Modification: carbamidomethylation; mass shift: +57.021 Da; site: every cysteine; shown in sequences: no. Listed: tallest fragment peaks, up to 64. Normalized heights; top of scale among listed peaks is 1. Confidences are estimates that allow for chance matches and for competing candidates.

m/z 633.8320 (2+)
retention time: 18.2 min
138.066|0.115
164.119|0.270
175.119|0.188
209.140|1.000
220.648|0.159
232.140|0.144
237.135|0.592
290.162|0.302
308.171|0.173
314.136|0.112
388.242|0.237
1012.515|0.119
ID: HVAVLDEDRGR
Probability correct: 0.99
Next best: none
Modifications: none
Chemical formula: C52H87N19O18
Error: +1.4 ppm
Share of listed intensity explained: 81%
Cleavages seen: 5 of 10
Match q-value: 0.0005
Protein match: Hexokinase-3 (HK3, F6Z3G9)
Protein positions: 257-267
Protein's organism: Equus caballus
Precursor neutral mass: 1265.649 Da
Fragment annotation: 175.119 y1, 232.140 y2, 388.242 y3, 237.135 b2, 308.171 b3, 1012.515 y9-H2O, 290.162 b3-H2O, 209.140 a2

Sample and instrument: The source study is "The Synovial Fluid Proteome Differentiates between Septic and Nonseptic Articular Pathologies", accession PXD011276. The material is from Equus caballus. The study profiles the equine synovial fluid proteome to find protein markers that separate septic from non-septic joint disease, and osteoarthritis from osteochondrosis. Synovial fluid from clinically diagnosed horses and from healthy abattoir joints was compared by label-free quantitative proteomics. The runs here cover the healthy, osteoarthritis and osteochondrosis groups. Conditions of this sample: material: synovial fluid; health: healthy; collection: post mortem, abattoir; extract: ProteoMiner low-abundance protein enrichment, on-bead tryptic digest. The protease used was trypsin. Measurements were performed with Q Exactive as the instrument.